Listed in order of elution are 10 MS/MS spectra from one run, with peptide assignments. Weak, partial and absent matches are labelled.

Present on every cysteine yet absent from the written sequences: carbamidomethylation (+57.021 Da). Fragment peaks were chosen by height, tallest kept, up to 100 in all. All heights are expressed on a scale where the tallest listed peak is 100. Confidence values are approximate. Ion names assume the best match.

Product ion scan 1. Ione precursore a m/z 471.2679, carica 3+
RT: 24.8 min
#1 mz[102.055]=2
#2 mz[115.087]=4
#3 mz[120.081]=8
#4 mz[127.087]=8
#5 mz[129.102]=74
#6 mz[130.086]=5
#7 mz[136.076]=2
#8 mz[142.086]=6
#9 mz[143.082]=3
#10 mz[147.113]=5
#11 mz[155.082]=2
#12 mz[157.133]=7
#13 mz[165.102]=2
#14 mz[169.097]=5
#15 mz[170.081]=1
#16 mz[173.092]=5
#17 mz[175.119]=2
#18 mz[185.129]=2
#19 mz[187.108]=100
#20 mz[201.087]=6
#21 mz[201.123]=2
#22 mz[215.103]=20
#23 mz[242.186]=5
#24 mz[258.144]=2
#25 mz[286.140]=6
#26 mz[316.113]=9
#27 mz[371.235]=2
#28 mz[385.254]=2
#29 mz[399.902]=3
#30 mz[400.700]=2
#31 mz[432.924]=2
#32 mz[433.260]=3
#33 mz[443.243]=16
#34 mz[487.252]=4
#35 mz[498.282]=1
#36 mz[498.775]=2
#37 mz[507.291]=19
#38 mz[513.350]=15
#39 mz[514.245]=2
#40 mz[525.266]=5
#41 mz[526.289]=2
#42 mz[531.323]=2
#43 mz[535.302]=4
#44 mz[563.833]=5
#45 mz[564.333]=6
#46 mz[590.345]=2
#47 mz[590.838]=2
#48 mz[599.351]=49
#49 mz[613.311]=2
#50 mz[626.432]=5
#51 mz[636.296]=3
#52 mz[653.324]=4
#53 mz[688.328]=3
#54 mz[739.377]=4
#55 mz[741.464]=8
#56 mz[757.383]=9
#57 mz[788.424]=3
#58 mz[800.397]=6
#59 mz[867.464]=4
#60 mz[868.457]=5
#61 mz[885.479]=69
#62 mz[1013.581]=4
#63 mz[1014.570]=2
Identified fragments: immonium E = 102.055; y1-H2O = 129.102; y1-NH3 = 130.086; y1 = 147.113; internal-AL-CO = 157.133; internal-AL = 185.129; a2 = 187.108; b2 = 215.103; internal-LK = 242.186; a3 = 258.144; b3 = 286.140; y10^3+ = 399.902; y11^3+ = 432.924; y11^3+ iso1 = 433.260; y7^2+ = 443.243; y8-H2O^2+ = 498.282; y8-NH3^2+ = 498.775; y8^2+ = 507.291; y4 = 531.323; y9^2+ = 563.833; y9^2+ iso1 = 564.333; y10-H2O^2+ = 590.345; y10-NH3^2+ = 590.838; y10^2+ = 599.351; internal-PQERVE = 739.377; y6 = 788.424; y7-H2O = 867.464; y7-NH3 = 868.457; y7 = 885.479; y8 = 1013.581
Candidates:
#1 DVALKPQERVEK, probability 0.99

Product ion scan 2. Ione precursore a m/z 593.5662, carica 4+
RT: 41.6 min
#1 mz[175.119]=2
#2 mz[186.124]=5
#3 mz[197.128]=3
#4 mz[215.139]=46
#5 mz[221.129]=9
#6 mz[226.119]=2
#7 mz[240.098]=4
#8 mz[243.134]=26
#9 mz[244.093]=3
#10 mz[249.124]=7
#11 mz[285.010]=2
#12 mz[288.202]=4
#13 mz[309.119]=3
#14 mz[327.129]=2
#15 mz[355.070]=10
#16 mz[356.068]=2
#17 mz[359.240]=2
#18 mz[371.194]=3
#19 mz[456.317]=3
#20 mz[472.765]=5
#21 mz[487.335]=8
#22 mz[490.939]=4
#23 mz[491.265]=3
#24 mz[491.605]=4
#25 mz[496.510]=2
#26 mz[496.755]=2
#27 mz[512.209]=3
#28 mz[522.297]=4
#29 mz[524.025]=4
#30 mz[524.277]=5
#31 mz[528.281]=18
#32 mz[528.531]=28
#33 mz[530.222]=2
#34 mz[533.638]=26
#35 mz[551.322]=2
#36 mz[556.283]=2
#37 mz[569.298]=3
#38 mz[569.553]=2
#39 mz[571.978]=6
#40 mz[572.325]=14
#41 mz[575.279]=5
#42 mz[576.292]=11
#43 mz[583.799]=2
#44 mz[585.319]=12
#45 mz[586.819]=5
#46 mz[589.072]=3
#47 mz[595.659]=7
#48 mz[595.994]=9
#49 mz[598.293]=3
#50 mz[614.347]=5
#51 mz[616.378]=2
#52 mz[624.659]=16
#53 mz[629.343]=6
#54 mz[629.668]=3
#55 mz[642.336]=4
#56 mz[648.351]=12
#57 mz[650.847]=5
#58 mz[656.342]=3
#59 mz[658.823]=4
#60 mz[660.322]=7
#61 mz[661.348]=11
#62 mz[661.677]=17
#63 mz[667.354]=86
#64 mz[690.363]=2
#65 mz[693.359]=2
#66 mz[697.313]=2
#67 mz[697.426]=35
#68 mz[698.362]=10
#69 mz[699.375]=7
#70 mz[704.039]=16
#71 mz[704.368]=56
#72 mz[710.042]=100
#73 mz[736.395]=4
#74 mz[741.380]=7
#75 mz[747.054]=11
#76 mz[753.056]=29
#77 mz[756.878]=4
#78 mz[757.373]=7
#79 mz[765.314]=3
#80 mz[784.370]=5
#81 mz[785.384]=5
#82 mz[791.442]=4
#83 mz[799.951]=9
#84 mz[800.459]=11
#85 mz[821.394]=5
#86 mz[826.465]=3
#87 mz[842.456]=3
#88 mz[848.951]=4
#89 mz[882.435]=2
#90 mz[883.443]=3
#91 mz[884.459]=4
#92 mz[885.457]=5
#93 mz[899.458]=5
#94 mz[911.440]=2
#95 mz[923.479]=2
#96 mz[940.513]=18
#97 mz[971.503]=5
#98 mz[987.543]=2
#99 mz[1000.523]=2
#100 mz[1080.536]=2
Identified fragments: a2 = 215.139; b2 = 243.134; internal-ADG = 244.093; b3 = 371.194; y4 = 487.335; internal-EREL = 528.281; y13^3+ = 533.638; y14^3+ = 571.978; y9^2+ = 572.325; y15^3+ = 595.659; y15^3+ iso1 = 595.994; y5 = 616.378; y16^3+ = 629.343; y17^3+ = 648.351; y18^3+ = 667.354; y19^3+ = 710.042; y20^3+ = 753.056; b14^2+ = 756.878; b14^2+ iso1 = 757.373; y13-NH3^2+ = 791.442; y13^2+ = 799.951; y13^2+ iso1 = 800.459; y14-NH3^2+ = 848.951; y15-NH3^2+ = 884.459; y8 = 987.543; y18^2+ = 1000.523; b11-H2O = 1080.536
Candidates:
#1 LEQGGTADGLRERELEEIRAK via the M+1 peak, probability 0.90

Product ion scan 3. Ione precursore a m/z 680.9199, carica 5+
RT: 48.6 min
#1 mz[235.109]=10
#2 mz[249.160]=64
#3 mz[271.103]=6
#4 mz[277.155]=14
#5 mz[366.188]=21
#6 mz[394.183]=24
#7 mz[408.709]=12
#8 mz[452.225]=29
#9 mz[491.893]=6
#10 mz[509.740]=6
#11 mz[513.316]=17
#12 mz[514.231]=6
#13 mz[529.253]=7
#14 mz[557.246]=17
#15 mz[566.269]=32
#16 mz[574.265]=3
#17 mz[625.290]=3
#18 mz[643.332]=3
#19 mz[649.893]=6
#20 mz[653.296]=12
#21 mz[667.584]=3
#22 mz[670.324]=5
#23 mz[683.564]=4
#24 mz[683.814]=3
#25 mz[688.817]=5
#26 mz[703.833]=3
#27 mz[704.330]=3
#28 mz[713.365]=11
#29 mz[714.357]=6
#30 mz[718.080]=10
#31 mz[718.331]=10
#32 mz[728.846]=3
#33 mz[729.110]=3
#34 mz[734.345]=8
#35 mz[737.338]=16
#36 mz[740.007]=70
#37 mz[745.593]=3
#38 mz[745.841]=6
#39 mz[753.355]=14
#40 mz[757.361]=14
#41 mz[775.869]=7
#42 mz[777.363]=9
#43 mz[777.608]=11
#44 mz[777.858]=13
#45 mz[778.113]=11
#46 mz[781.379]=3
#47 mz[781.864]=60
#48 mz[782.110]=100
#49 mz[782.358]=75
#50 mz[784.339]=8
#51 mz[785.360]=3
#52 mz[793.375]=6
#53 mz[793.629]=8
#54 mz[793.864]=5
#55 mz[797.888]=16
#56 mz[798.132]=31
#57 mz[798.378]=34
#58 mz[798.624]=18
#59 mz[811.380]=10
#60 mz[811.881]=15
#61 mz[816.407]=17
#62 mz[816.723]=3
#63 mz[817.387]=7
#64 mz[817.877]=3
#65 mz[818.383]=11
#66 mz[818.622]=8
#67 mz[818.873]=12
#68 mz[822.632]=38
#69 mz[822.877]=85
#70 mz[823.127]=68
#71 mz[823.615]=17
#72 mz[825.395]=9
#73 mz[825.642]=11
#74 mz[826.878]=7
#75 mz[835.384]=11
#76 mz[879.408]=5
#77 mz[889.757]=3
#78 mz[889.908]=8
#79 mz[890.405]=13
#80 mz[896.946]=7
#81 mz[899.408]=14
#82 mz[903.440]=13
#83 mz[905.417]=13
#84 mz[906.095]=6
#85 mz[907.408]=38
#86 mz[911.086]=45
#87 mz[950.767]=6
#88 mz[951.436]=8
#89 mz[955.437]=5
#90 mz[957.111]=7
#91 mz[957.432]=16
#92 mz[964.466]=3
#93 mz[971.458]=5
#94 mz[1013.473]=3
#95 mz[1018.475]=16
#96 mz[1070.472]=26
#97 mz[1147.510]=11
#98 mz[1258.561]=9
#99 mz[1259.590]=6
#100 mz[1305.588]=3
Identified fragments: a2 = 249.160; b2 = 277.155; internal-GAQH = 394.183; y7^2+ = 408.709; y4 = 452.225; y14^3+ = 491.893; y9^2+ = 509.740; internal-PMGLD = 514.231; y5 = 566.269; y10^2+ = 574.265; y12^2+ = 653.296; b6 = 670.324; y13^2+ = 688.817; b21^3+ = 718.331; y14^2+ = 737.338; y21^3+ = 740.007; b14-NH3^2+ = 775.869; y7 = 816.407; y8 = 903.440; y26^3+ = 911.086; b9 = 955.437; b18^2+ = 964.466; y9 = 1018.475; y10 = 1147.510; y12 = 1305.588
Candidates:
#1 IYGAQHPMGLDVREDASSPAGTEDSHLNGYGR, probability 0.90

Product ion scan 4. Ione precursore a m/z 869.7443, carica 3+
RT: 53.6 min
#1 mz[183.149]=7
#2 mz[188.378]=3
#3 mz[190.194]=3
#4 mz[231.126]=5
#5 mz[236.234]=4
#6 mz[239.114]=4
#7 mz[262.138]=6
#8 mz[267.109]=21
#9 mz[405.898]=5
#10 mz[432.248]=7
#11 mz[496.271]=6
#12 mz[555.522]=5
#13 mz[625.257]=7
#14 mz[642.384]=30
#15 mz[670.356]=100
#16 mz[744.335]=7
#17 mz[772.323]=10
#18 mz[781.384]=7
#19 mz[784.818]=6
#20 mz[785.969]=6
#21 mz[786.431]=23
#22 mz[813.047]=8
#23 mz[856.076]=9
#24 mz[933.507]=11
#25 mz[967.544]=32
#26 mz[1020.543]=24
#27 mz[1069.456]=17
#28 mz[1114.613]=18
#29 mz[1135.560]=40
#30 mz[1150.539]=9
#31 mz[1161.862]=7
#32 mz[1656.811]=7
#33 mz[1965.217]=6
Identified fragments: y2 = 262.138; y4 = 432.248; y6 = 642.384; y8 = 786.431; y9 = 933.507; y10 = 1020.543; y11 = 1135.560
Candidates:
#1 [Carbamyl]-KHTEYLHSSSCVDSFGSPLGLDK, probability 0.90

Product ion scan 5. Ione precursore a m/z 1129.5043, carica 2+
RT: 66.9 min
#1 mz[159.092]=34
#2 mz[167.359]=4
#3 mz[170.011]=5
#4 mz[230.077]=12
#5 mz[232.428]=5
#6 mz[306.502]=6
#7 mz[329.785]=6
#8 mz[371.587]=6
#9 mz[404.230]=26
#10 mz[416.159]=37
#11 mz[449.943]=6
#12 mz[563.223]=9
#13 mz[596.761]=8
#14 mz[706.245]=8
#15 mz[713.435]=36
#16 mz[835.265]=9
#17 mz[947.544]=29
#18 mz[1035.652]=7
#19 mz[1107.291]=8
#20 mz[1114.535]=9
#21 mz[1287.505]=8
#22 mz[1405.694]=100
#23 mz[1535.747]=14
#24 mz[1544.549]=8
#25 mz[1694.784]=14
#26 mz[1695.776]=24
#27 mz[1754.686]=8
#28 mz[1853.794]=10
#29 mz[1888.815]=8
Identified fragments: immonium W = 159.092; b2 = 230.077; y3 = 404.230; b3 = 416.159; b4 = 563.223; y6 = 713.435; b6-NH3 = 835.265; y8 = 947.544; y12 = 1405.694; b12 = 1544.549; y14 = 1694.784; y14 iso1 = 1695.776; b14 = 1754.686; b15 = 1853.794
Candidates:
#1 DNWFCEPCSNPHPLVWAK via the M+1 peak, probability 0.90

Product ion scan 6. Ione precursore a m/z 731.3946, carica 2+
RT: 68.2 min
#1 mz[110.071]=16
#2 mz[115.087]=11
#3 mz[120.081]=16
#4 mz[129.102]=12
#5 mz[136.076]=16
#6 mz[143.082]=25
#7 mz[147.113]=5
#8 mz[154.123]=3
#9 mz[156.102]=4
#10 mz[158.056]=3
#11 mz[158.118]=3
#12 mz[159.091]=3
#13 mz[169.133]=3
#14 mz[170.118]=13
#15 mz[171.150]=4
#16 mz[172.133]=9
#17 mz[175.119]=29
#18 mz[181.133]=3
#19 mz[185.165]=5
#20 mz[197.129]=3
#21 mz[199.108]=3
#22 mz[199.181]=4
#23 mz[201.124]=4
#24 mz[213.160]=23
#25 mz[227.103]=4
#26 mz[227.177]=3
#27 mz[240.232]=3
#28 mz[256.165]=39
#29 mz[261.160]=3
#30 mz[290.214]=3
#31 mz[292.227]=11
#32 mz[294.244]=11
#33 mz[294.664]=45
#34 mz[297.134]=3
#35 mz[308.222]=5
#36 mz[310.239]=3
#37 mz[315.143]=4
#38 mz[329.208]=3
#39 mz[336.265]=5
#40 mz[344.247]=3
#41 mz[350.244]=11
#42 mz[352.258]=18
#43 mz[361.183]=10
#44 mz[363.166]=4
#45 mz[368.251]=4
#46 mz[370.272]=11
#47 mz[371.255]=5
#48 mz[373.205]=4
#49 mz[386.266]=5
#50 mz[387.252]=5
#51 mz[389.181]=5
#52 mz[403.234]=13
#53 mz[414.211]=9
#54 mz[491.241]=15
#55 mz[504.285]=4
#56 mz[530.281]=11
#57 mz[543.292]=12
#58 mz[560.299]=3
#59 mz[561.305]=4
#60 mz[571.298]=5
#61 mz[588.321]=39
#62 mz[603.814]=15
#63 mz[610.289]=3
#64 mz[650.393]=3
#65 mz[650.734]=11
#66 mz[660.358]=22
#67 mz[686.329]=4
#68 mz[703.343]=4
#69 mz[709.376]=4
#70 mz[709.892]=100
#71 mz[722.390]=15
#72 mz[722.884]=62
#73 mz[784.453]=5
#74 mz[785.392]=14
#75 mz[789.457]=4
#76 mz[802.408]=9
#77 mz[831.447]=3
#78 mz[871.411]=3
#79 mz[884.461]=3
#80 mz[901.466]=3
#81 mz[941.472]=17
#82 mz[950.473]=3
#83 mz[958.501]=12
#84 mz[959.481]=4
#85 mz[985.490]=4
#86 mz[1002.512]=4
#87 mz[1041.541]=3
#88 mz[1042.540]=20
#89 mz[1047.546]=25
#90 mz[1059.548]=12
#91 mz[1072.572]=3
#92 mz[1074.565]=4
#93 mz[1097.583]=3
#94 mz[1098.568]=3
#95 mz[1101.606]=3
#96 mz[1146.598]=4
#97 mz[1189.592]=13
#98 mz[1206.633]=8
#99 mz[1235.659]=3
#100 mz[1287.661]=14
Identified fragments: a1 = 115.087; immonium F = 120.081; b1 = 143.082; y1 = 175.119; b2 = 256.165; internal-LF = 261.160; y3 = 361.183; b3 = 403.234; internal-ARGE = 414.211; b4 = 504.285; y10^2+ = 530.281; b5-H2O = 543.292; b5 = 561.305; y5-NH3 = 571.298; y5 = 588.321; y11^2+ = 603.814; y12^2+ = 660.358; y6 = 703.343; prec-H2O^2+ = 722.390; prec-NH3^2+ = 722.884; y7-NH3 = 785.392; y7 = 802.408; y8-NH3 = 884.461; y9-NH3 = 941.472; y9 = 958.501; y10-H2O = 1041.541; y10 = 1059.548; b10 = 1101.606; y11-NH3 = 1189.592; y11 = 1206.633; b12 = 1287.661
Candidates:
#1 [Carbamyl]-VLFTGVVDARGER, probability 0.99

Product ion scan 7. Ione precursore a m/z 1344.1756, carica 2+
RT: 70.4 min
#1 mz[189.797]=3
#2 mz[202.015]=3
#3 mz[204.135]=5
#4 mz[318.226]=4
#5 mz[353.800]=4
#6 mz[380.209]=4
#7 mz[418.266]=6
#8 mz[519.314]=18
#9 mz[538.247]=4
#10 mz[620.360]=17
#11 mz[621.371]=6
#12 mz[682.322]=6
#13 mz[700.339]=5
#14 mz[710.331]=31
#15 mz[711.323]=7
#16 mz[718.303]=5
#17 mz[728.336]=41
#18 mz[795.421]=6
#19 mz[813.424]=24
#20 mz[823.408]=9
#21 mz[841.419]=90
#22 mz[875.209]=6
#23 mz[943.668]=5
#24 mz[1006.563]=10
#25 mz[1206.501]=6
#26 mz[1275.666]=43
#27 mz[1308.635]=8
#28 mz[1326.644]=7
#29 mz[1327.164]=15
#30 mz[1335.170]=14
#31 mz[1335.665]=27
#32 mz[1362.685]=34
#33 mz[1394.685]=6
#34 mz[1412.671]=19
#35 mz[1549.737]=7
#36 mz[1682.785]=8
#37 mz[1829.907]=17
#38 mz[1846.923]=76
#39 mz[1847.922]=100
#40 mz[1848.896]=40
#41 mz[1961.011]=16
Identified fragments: y2 = 204.135; y4 = 418.266; y5 = 519.314; y6 = 620.360; a6 = 700.339; b6-H2O = 710.331; b6 = 728.336; a7 = 813.424; b7-H2O = 823.408; b7 = 841.419; y9 = 1006.563; y12 = 1275.666; b12-NH3 = 1308.635; prec-H2O^2+ = 1335.170; prec-NH3^2+ = 1335.665; y13 = 1362.685; b13-H2O = 1394.685; b13 = 1412.671; b15-NH3 = 1549.737; y18-NH3 = 1829.907; y18 = 1846.923; y18 iso1 = 1847.922
Candidates:
#1 ELNFSHLPSNSVSPGDCLLTTTLGK, probability 0.90

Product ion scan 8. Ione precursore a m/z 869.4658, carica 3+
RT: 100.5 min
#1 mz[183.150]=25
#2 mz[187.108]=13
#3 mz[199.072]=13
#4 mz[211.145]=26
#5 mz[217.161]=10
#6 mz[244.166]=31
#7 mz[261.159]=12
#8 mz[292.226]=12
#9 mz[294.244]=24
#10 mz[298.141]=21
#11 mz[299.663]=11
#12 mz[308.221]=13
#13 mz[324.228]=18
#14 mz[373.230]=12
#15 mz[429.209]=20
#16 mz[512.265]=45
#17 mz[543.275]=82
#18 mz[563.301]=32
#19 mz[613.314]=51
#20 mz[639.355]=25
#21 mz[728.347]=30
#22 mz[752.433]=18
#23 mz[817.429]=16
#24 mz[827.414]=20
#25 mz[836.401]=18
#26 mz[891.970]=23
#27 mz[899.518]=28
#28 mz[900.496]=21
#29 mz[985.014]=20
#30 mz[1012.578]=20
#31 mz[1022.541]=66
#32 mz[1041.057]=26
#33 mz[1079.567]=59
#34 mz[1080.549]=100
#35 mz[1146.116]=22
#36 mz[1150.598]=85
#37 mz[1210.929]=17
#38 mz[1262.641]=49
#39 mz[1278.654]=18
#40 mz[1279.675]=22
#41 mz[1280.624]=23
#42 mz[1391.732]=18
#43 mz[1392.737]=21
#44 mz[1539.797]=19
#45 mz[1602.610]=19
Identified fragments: b2 = 187.108; y2 = 244.166; b3-H2O = 298.141; internal-PLL = 324.228; y4 = 512.265; y5 = 613.314; internal-PLLWEL = 752.433; y9 = 1022.541; y18^2+ = 1041.057; y10 = 1079.567; y20^2+ = 1146.116; y11 = 1150.598; y13 = 1392.737; y14 = 1539.797
Candidates:
#1 VSEPLLWELFLQ[Deamidated]AGPVVNTHMPK, probability 0.50
#2 VSEPLLWELFLQAGPVVN[Deamidated]THMPK, probability 0.45
The peaks do not settle the modification site.

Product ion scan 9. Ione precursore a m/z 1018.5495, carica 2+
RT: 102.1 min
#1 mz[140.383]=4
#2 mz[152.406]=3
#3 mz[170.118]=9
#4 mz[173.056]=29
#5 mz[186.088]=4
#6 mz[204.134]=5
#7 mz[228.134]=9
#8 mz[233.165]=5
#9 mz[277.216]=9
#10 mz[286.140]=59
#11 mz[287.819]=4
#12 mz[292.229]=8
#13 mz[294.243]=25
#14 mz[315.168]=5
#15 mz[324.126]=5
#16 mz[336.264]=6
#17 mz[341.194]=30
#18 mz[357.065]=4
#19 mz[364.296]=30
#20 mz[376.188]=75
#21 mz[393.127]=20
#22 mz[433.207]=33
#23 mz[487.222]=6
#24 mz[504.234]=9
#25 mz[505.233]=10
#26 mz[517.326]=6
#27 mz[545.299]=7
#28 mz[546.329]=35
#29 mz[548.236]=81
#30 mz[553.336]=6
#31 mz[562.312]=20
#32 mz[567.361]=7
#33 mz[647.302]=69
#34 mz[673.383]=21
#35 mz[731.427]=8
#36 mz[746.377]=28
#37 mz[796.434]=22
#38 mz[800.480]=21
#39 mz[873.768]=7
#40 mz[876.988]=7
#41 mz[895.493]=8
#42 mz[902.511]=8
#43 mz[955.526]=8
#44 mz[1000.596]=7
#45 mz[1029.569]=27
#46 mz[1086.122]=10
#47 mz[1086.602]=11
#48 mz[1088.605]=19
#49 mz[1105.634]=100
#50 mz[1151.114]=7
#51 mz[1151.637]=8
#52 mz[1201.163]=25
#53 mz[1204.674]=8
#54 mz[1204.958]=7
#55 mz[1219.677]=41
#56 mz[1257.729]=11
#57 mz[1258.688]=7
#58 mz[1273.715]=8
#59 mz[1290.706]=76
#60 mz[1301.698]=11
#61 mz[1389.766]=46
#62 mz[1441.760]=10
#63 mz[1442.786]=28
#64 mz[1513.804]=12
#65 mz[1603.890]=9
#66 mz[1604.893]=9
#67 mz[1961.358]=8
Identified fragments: b1 = 173.056; internal-AN = 186.088; y2 = 204.134; b2 = 286.140; y3 = 341.194; internal-LFD = 376.188; b3 = 433.207; b4 = 548.236; y5 = 567.361; b5 = 647.302; b6 = 746.377; y7 = 796.434; y8 = 895.493; y10-NH3 = 1088.605; y10 = 1105.634; y11 = 1219.677; y12 = 1290.706; y13 = 1389.766; y15 = 1603.890; y15 iso1 = 1604.893
Candidates:
#1 [Carbamyl]-ELFDVVANPLVNDLIHGK, probability 0.99

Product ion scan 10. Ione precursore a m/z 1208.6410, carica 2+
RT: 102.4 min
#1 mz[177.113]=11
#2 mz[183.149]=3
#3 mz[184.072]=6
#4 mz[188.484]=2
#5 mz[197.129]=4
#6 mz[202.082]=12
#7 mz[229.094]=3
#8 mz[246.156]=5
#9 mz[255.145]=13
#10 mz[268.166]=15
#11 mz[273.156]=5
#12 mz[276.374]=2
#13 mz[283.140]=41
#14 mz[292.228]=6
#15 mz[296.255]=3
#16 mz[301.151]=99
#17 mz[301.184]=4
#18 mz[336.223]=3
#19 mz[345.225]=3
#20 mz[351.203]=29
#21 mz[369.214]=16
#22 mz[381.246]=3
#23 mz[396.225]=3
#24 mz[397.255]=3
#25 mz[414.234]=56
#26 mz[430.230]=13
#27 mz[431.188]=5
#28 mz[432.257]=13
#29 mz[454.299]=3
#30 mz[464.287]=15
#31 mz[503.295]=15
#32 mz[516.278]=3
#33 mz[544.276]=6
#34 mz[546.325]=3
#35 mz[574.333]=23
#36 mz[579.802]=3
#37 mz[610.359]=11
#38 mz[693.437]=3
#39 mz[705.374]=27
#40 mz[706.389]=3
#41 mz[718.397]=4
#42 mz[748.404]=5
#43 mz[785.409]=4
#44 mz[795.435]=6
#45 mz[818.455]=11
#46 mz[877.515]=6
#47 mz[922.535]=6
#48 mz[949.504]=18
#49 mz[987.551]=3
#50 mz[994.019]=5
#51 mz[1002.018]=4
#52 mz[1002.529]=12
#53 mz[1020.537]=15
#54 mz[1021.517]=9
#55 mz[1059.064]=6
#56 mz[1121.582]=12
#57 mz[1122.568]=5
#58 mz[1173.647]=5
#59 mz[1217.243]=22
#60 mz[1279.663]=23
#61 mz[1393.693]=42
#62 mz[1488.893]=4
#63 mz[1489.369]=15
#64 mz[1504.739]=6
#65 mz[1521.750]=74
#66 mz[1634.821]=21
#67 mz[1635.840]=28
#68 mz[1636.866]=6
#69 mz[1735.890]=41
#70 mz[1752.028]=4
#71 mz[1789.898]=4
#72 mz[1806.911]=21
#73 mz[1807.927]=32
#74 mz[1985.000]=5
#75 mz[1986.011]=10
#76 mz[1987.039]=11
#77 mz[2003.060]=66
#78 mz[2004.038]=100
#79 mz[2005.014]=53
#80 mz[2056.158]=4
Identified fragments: b2-H2O = 184.072; internal-PV = 197.129; b2 = 202.082; y2 = 246.156; internal-PVA = 268.166; a3 = 273.156; b3-H2O = 283.140; b3 = 301.151; y3 = 345.225; internal-PVAT = 369.214; b4-H2O = 396.225; b4 = 414.234; y4 = 432.257; y5 = 503.295; y6 = 574.333; b6 = 610.359; y7 = 705.374; y8 = 818.455; b9-H2O = 877.515; y9 = 949.504; y20^2+ = 1002.018; y10-H2O = 1002.529; y10 = 1020.537; y11 = 1121.582; y13 = 1279.663; y14 = 1393.693; y15-NH3 = 1504.739; y15 = 1521.750; y16 = 1634.821; y17 = 1735.890; y18-NH3 = 1789.898; y18 = 1806.911; y18 iso1 = 1807.927; b20 = 1985.000; y20-NH3 = 1986.011; y20 = 2003.060
Candidates:
#1 [Carbamyl]-GTVLPVATIQNASTAMLMAASVAR, probability 0.99

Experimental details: Species of origin: Homo sapiens. Experimental condition: strain: U2OS; treatment: hydroxyurea; time: 24 h; extract: His10-SUMO-2 conjugate purification (denaturing). Protease used: trypsin. The peptide ions were fragmented by HCD.